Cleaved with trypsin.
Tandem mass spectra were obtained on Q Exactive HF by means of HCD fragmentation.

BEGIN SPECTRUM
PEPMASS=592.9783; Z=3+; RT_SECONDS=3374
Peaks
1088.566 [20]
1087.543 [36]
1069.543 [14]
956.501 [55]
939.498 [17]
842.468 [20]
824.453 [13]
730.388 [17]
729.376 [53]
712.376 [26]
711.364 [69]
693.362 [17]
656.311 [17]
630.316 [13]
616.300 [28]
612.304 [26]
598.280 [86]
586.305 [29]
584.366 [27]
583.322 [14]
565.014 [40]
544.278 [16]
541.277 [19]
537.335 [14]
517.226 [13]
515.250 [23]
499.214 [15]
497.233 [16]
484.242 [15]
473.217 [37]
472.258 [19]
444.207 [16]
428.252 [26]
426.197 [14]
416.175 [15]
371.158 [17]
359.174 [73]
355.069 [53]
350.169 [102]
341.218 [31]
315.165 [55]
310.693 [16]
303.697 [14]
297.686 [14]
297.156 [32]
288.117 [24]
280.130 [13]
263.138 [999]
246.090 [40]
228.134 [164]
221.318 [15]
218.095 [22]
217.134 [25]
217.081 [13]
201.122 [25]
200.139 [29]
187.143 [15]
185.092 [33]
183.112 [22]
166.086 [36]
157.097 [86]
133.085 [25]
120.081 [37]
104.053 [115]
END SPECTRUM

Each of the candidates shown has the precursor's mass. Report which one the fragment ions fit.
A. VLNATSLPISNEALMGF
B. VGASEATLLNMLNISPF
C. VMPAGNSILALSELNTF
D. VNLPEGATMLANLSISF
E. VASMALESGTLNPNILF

Option B, VGASEATLLNMLNISPF. b and y ions matched to peaks: 1 for A, 12 for B, 1 for C, 1 for D and 1 for E.

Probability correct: 99%
Explained peaks:
166.086	y1 +F
263.138	y2 +P
350.169	y3 +S
157.097	b2 +VG
228.134	b3 +A
315.165	b4 +S
444.207	b5 +E
515.250	b6 +A
729.376	b8 +TL
842.468	b9 +L
956.501	b10 +N
1087.543	b11 +M
297.156	b4-H2O
426.197	b5-H2O
497.233	b6-H2O
598.280	b7-H2O
711.364	b8-H2O
824.453	b9-H2O
1069.543	b11-H2O
200.139	a3
183.112	IS-H2O internal
185.092	SP internal
201.122	IS internal
217.081	SE internal
218.095	NM-CO internal
246.090	NM internal
288.117	ASE internal
341.218	LLN internal
359.174	LNM internal
428.252	LNIS internal
472.258	LLNM internal
473.217	NMLN internal
104.053	imm(M)
120.081	imm(F)